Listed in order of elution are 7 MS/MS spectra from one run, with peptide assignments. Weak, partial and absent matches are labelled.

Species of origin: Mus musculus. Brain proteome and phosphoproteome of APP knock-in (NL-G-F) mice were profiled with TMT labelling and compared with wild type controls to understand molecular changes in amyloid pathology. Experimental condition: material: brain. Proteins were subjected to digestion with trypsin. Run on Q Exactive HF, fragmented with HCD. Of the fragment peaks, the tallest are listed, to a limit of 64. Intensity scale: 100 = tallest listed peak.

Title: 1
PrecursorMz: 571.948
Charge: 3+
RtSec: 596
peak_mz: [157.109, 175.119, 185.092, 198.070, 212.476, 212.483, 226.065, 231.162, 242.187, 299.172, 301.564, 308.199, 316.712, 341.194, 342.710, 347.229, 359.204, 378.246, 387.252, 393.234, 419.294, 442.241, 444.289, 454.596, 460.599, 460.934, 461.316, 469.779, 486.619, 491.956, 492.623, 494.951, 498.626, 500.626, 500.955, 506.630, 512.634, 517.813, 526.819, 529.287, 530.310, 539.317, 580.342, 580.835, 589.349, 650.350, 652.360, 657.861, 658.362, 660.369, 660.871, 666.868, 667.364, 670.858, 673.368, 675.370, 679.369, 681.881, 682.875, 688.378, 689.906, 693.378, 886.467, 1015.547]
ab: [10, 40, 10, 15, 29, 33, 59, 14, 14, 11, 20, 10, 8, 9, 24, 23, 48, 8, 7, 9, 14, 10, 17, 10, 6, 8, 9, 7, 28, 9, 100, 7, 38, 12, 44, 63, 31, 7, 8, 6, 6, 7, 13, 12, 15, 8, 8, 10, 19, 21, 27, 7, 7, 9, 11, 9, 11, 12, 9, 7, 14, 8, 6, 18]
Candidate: (tmtpro)-RPGS(ph)VHRT(ph)PSR (likely, 80%) / (tmtpro)-RPGS(ph)VHRTPS(ph)R (unlikely, 5%)
Protein's organism: Mus musculus
Labelled peaks (best match): 157.109 is y1-18, 175.119 is y1, 231.162 is b1(2+), 308.199 is b3(2+), 341.194 is y3-18, 342.710 is b4-98(2+), 359.204 is y3, 442.241 is y4-98, 461.316 is b1

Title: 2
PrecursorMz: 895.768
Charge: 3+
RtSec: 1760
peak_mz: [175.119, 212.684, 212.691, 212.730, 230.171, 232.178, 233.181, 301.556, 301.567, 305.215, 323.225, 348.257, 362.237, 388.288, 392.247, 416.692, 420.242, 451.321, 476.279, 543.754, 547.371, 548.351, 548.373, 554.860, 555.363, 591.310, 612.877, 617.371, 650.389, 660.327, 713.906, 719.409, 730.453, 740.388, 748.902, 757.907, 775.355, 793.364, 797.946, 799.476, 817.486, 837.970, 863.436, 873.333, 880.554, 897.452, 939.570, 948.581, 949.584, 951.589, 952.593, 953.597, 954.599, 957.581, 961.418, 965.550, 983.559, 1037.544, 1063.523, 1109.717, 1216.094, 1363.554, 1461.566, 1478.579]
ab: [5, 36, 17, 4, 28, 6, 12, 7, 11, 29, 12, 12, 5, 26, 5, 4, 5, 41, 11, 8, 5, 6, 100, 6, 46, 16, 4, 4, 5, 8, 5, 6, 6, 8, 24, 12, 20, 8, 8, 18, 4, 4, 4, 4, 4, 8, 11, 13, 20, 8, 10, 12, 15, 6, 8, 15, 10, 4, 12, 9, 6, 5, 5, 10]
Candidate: (tmtpro)-GNDS(ph)DGEAESDDPEK(tmtpro)K(tmtpro) (probable, 90%)
Chemical formula: C89[13C]21H177N22[15N]6O46P | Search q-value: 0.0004 | Protein's organism: Mus musculus | Order not shown by the fragments: S4-D5, G6-E9, S10-D11, P13-K15
Labelled peaks: 305.215 is tag ion, 362.237 is b1, 451.321 is y1, 476.279 is b2, 555.363 is y4(2+), 591.310 is b3, 612.877 is y5(2+), 660.327 is b4-98, 713.906 is y7(2+), 775.355 is b5-98, 873.333 is b5, 961.418 is b7-98, 1109.717 is y4, 1363.554 is b11-98, 1478.579 is b12-98

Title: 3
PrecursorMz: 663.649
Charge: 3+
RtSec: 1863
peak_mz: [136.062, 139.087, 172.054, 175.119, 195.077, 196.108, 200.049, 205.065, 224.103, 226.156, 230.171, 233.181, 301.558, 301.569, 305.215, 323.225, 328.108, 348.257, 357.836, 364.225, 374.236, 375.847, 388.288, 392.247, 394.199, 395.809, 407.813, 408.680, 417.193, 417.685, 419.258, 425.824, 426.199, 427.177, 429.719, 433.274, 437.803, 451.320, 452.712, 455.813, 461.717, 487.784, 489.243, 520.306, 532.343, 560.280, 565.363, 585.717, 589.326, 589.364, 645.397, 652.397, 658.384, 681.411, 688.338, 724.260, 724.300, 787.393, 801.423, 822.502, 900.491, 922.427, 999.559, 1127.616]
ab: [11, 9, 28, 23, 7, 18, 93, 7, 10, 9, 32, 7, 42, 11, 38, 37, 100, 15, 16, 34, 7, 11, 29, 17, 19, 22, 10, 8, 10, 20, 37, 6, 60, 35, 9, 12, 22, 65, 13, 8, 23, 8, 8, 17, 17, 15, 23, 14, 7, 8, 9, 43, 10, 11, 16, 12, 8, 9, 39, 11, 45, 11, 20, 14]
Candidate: (tmtpro)-SQS(ph)M(ox)DAM(ox)GLSNK(tmtpro) (probable, 90%)
Chemical formula: C65[13C]14H136N17[15N]4O31PS2 | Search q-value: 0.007 | Protein's organism: Mus musculus | Order not shown by the fragments: S3-M7, G8-L9
Labelled peaks: 305.215 is tag ion, 374.236 is y4-18(2+), 392.247 is b1, 451.320 is y1, 520.306 is b2, 565.363 is y2, 589.326 is b3-98, 652.397 is y3, 822.502 is y5, 922.427 is b6-98

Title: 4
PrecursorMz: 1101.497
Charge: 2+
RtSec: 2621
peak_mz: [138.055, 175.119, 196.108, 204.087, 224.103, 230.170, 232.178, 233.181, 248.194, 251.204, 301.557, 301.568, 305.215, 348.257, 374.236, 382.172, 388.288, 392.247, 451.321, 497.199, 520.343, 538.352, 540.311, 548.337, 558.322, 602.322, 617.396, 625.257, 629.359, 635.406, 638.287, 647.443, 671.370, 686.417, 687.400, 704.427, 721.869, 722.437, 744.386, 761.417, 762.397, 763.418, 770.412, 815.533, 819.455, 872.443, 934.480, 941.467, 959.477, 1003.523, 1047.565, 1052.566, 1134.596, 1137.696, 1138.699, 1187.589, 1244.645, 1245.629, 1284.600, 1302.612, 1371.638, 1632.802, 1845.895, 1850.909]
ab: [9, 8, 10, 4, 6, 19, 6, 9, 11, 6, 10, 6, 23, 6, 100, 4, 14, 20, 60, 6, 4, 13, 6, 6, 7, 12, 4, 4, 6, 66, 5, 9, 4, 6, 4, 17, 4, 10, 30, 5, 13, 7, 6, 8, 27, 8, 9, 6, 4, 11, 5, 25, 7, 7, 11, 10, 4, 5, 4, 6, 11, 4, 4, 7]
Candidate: (tmtpro)-S(ph)PSADQSLDDS(ph)PSK(tmtpro) (probable, 90%) / (tmtpro)-SPS(ph)ADQSLDDS(ph)PSK(tmtpro) (unlikely, 5%)
Chemical formula: C73[13C]14H144N18[15N]4O39P2 | Protein's organism: Mus musculus | Order not shown by the fragments: S1-S11
Labelled peaks (best match): 305.215 is tag ion, 451.321 is y1, 520.343 is y2-18, 538.352 is y2, 558.322 is b3-98, 617.396 is y3-18, 629.359 is b4-98, 635.406 is y3, 638.287 is b3-18, 704.427 is y4-98, 744.386 is b5-98, 819.455 is y5-98, 872.443 is b6-98, 934.480 is y6-98, 959.477 is b7-98, 1047.565 is y7-98, 1134.596 is y8-98, 1187.589 is b9-98, 1302.612 is b10-98, 1632.802 is y13-98

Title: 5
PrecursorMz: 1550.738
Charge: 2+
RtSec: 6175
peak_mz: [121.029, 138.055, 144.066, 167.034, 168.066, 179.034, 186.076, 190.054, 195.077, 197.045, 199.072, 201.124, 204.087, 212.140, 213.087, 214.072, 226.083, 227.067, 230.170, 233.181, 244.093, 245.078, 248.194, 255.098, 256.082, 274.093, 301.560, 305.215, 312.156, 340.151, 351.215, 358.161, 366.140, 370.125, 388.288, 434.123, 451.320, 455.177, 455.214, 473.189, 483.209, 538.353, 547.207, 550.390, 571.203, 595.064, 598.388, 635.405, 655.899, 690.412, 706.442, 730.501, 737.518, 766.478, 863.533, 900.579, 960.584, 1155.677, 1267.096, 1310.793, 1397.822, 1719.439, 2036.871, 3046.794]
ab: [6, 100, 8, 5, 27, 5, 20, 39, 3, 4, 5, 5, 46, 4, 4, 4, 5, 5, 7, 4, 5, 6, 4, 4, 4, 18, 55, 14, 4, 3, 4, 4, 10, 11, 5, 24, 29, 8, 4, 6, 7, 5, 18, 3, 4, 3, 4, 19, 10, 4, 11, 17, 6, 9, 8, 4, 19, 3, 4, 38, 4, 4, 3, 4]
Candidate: (ac)-M(ox)EDIDQSSLVSSSADS(ph)PPRPPPAFK(tmtpro) (possible, 40%) / (ac)-M(ox)EDIDQSSLVSSS(ph)ADSPPRPPPAFK(tmtpro) (unlikely, 15%) / (ac)-M(ox)EDIDQSSLVSS(ph)SADSPPRPPPAFK(tmtpro) (unlikely, 10%) / (ac)-M(ox)EDIDQSSLVS(ph)SSADSPPRPPPAFK(tmtpro) (unlikely, 10%)
Labelled peaks (best match): 190.054 is b1, 255.098 is b2-64, 305.215 is tag ion, 340.151 is internal EDI-18, 351.215 is internal PPR, 358.161 is internal EDI, 370.125 is b3-64, 434.123 is b3, 451.320 is y1, 473.189 is internal EDID, 483.209 is b4-64, 547.207 is b4, 598.388 is y2, 766.478 is y4, 863.533 is y5, 960.584 is y6, 1310.793 is y9

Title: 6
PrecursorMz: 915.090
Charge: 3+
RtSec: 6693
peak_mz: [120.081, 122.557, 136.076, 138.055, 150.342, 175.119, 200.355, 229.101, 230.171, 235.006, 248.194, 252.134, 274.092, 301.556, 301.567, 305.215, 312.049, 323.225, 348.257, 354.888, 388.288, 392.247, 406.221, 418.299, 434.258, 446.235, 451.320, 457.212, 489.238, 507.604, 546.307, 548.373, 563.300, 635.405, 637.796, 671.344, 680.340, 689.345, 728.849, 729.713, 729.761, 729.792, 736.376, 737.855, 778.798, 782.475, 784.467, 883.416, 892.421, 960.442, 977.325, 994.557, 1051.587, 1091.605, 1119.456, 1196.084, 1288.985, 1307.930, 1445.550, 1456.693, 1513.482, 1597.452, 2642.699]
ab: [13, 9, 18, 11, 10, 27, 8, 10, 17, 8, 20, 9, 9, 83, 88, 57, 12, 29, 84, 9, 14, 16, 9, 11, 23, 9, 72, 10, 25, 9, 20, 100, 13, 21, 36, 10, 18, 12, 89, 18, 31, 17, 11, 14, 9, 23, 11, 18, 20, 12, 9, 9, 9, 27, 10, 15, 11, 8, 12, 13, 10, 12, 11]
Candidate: [+304.2071]-EEC[+58.0055]PRPMS[+79.9663]IS[+79.9663]PPDFSPK[+304.2071] (probable, 90%)
Protein's organism: Mus musculus
Labelled peaks: 120.081 is F immonium, 305.215 is tag ion, 434.258 is b1, 451.320 is y1, 489.238 is b5(2+), 546.307 is y7(2+), 548.373 is y2, 563.300 is b2, 635.405 is y3, 637.796 is b8-98(2+), 782.475 is y4, 960.442 is b5-17, 994.557 is y6, 1091.605 is y7

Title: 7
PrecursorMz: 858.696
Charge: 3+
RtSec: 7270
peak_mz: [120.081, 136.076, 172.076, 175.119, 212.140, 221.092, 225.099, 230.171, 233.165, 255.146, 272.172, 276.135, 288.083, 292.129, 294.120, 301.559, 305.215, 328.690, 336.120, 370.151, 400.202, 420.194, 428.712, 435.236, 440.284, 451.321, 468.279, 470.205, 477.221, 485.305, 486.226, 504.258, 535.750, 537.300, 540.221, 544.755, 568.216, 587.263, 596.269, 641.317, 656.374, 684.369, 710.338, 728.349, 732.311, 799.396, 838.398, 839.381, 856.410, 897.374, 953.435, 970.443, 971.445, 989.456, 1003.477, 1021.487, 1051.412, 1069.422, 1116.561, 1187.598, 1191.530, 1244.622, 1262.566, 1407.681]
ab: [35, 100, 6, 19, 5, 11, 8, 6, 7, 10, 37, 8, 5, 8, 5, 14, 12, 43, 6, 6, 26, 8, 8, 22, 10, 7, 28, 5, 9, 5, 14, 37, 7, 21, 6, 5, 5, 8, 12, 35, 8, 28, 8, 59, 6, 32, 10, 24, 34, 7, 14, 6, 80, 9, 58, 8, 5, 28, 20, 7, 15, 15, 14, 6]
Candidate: (tmtpro)-YS(ph)FDGDYGALFQSHS(ph)YPR (confident, 99%)
Chemical formula: C105[13C]7H155N25[15N]2O39P2 | Protein's organism: Mus musculus | Order not shown by the fragments: S2-D4, G5-D6, Y7-S13, H14-S15
Labelled peaks: 120.081 is F immonium, 136.076 is Y immonium, 175.119 is y1, 221.092 is internal YG, 225.099 is internal SH, 255.146 is y2-17, 272.172 is y2, 276.135 is internal FQ, 288.083 is internal DGD, 292.129 is internal YGA, 305.215 is tag ion, 336.120 is internal GDY, 370.151 is y5(2+), 428.712 is y7-98(2+), 435.236 is y3, 440.284 is a1, 468.279 is b1, 504.258 is y4-98, 537.300 is b2-98, 641.317 is y5-98, 684.369 is b3-98, 728.349 is y6-98, 799.396 is b4-98, 856.410 is b5-98, 897.374 is b4, 971.445 is b6-98, 1003.477 is y8-98, 1051.412 is b6-18, 1069.422 is b6, 1116.561 is y9-98, 1187.598 is y10-98, 1191.530 is b8-98, 1244.622 is y11-98, 1262.566 is b9-98, 1407.681 is y12-98